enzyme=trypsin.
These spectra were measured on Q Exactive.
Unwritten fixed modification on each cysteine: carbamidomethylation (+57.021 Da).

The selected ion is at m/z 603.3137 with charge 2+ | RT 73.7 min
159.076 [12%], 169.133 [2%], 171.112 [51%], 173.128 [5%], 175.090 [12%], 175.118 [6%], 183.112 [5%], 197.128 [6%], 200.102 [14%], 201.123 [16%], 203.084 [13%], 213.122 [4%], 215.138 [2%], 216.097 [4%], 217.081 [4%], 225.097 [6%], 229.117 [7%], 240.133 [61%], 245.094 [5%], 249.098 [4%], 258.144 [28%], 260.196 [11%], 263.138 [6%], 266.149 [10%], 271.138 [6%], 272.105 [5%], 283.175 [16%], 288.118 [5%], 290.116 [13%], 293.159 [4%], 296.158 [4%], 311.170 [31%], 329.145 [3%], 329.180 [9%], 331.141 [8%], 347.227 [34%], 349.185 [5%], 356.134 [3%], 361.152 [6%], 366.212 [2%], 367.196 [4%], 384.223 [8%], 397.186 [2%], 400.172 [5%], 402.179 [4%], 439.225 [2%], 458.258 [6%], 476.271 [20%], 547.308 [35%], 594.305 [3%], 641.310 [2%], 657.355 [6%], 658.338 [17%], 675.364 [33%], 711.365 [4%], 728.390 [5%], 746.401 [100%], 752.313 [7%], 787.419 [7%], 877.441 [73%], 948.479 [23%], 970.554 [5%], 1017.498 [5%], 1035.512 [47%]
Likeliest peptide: GLSAMAQAESLK (prob. 0.99)
PTMs: none; Theoretical neutral mass: 1204.6122 Da; Precursor mass error: +0.6 ppm; Intensity explained: 84%; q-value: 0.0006; Observed mass: 1204.613 Da; Order not fixed by the main ion series: G1-L2, L11-K12
What each peak is: 159.076 internal SA; 171.112 b2; 173.128 internal LS-CO; 175.090 internal AM-CO; 183.112 internal LS-H2O; 200.102 internal AQ; 201.123 internal LS; 203.084 internal AM; 217.081 internal ES; 240.133 b3-H2O; 258.144 b3; 260.196 y2; 271.138 internal AQA; 272.105 internal SAM-H2O; 288.118 internal AES; 290.116 internal SAM; 311.170 b4-H2O; 329.145 internal QAE; 329.180 b4; 331.141 internal MAQ; 347.227 y3; 361.152 internal SAMA; 402.179 internal AMAQ; 439.225 y8++; 458.258 y4-H2O; 476.271 y4; 547.308 y5; 594.305 precursor-H2O++; 641.310 b7-H2O; 657.355 y6-H2O; 658.338 y6-NH3; 675.364 y6; 728.390 y7-H2O; 746.401 y7; 877.441 y8; 948.479 y9; 1017.498 y10-H2O; 1035.512 y10